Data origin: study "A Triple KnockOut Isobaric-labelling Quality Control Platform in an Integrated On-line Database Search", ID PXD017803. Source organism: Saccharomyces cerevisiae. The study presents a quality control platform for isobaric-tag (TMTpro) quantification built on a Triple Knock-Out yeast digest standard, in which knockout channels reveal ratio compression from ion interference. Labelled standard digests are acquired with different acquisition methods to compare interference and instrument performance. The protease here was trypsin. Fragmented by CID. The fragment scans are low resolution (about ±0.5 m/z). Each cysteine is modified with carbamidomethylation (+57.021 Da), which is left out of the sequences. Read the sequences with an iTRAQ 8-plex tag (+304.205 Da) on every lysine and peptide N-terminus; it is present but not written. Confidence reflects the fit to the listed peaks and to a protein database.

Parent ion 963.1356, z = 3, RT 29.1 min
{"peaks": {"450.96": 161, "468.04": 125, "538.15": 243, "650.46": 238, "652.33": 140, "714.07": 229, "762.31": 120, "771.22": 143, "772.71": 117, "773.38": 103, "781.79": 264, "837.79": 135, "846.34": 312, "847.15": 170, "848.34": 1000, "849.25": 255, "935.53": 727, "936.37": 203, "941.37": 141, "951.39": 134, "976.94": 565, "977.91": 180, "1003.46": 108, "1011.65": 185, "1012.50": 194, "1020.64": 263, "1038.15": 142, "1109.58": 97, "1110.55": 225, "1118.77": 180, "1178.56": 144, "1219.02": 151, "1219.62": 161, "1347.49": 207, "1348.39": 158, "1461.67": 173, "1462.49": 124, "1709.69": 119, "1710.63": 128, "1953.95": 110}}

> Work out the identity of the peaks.
848.34  y5
935.53  y6
976.94  b13++
846.34  b11-H2O++
781.79  b10++
1020.64  b14++
849.25  y5 isotope
538.15  y2
650.46  b3
714.07  y10++
1110.55  y16-H2O++
1347.49  b8
936.37  y6 isotope
1011.65  b14-H2O++
1118.77  b16++
1461.67  b9
1348.39  b8 isotope
1219.02  b18++
1178.56  y8
771.22  y11++
1038.15  y15++
941.37  b5
652.33  y3
1710.63  b11 isotope
1462.49  b9 isotope
762.31  y11-NH3++ or y11-H2O++
1709.69  b11
772.71  b10-H2O++
1109.58  b16-H2O++

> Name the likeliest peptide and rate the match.
MTIYQDCMNTFNESPVNSK
Est. probability: 99%

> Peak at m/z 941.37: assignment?
mz=941.37; ion=b5; description=the first 5 residues (MTIYQ), charge 1+